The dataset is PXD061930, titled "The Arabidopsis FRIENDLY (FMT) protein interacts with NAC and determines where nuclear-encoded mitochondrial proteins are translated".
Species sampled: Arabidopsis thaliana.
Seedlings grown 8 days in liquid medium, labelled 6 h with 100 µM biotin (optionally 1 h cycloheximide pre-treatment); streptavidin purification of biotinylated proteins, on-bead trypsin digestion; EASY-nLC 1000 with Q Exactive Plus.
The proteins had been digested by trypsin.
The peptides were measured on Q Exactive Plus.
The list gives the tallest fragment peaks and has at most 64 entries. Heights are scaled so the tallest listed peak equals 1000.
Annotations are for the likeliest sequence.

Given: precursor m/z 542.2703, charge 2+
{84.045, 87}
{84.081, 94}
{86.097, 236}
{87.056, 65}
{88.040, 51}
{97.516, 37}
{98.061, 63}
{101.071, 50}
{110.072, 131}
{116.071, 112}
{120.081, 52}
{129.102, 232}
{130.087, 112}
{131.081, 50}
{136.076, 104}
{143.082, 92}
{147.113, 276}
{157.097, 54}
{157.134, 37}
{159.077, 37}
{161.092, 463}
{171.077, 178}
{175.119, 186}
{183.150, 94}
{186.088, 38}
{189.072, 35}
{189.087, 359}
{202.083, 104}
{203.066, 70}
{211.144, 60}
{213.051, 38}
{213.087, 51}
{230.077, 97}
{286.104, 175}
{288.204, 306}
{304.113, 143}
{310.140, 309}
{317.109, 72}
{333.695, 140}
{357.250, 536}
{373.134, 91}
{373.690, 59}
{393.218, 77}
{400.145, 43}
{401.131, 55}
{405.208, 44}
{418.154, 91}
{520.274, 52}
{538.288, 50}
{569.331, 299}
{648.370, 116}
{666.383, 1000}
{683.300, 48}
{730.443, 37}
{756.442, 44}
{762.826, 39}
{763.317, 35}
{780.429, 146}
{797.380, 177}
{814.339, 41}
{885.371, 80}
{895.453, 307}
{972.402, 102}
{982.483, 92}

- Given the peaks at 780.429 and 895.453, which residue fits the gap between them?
  They sit 115.024 apart, and that matches aspartate (D) (residue mass 115.027).

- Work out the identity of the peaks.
  147.113 = y1, 357.250 = y3, 569.331 = y5, 666.383 = y6, 333.695 = y6(2+), 780.429 = y7, 895.453 = y8, 982.483 = y9, 189.087 = b2, 304.113 = b3, 418.154 = b4, 129.102 = y1-H2O, 130.087 = y1-NH3, 648.370 = y6-H2O, 171.077 = b2-H2O, 286.104 = b3-H2O, 400.145 = b4-H2O, 401.131 = b4-NH3, 161.092 = a2, 183.150 = PI-CO internal, 202.083 = DN-CO internal, 203.066 = SD internal, 211.144 = PI internal, 213.087 = PD internal, 230.077 = DN internal, 310.140 = PPD internal, 317.109 = SDN internal, 520.274 = PPDPI internal, 84.081 = Imm-K-NH3, 86.097 = Imm-L/I, 87.056 = Imm-N, 88.040 = Imm-D

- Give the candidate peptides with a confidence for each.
  TSDNPPDPIK, probability 99%